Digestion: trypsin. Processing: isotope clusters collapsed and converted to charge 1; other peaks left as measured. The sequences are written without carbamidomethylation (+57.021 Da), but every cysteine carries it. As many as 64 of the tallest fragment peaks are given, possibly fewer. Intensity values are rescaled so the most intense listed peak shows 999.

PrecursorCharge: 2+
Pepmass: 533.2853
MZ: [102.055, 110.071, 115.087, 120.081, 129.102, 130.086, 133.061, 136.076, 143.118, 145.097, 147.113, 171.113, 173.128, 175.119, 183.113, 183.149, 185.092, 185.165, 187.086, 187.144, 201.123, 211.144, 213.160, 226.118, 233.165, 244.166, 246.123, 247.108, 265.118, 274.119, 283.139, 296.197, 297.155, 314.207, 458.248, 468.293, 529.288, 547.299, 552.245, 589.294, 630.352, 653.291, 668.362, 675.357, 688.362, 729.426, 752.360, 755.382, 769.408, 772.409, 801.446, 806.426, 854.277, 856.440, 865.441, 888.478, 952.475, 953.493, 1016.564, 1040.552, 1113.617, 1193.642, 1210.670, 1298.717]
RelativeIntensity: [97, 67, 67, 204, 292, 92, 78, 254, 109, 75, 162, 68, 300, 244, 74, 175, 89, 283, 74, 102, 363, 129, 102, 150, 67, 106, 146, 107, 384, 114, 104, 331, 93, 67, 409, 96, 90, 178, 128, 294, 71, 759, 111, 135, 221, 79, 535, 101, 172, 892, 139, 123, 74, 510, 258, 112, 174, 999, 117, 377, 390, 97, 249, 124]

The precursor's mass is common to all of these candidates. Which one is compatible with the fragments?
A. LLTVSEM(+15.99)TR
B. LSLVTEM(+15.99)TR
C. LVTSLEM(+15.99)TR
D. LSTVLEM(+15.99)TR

Best fit: B
How many b and y ions does each candidate match? 3 for A, 8 for B, 6 for C and 5 for D.

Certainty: 0.99
Matched peaks:
175.119: y1
552.245: y4
653.291: y5
752.360: y6
865.441: y7
952.475: y8
201.123: b2
314.207: b3
589.294: y5-CH4SO
688.362: y6-CH4SO
801.446: y7-CH4SO
888.478: y8-CH4SO
183.113: b2-H2O
296.197: b3-H2O
173.128: a2
102.055: imm(E)